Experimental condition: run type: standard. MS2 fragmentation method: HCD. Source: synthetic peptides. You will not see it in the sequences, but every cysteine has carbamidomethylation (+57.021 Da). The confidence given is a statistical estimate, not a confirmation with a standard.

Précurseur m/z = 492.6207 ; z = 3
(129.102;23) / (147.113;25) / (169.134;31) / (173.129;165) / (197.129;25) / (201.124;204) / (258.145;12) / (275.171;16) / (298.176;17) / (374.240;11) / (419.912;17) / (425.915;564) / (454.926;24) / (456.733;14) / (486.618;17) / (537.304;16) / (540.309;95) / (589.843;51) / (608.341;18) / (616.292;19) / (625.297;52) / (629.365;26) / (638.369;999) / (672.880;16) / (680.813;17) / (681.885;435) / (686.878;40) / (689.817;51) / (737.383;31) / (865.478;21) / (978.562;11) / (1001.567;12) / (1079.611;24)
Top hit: ISPVTLKEAYVQK
Confidence: 99%
Formula: C68H114N16O20; Matched intensity: 93%; Bond coverage: 12 of 12; Order not shown by the fragments: none
Explained peaks:
(129.102;23) (y1-H2O) / (147.113;25) (y1) / (169.134;31) (internal PV-CO) / (173.129;165) (a2) / (197.129;25) (internal PV) / (201.124;204) (b2) / (258.145;12) (y2-NH3) / (275.171;16) (y2) / (298.176;17) (b3) / (374.240;11) (y3) / (419.912;17) (?) / (425.915;564) (y11(3+)) / (454.926;24) (y12(3+)) / (456.733;14) (?) / (486.618;17) (prec-H2O(3+)) / (537.304;16) (y4) / (540.309;95) (y9(2+)) / (589.843;51) (y10(2+)) / (608.341;18) (y5) / (616.292;19) (?) / (625.297;52) (?) / (629.365;26) (y11-H2O(2+)) / (638.369;999) (y11(2+)) / (672.880;16) (y12-H2O(2+)) / (680.813;17) (?) / (681.885;435) (y12(2+)) / (686.878;40) (?) / (689.817;51) (?) / (737.383;31) (y6) / (865.478;21) (y7) / (978.562;11) (y8) / (1001.567;12) (?) / (1079.611;24) (y9)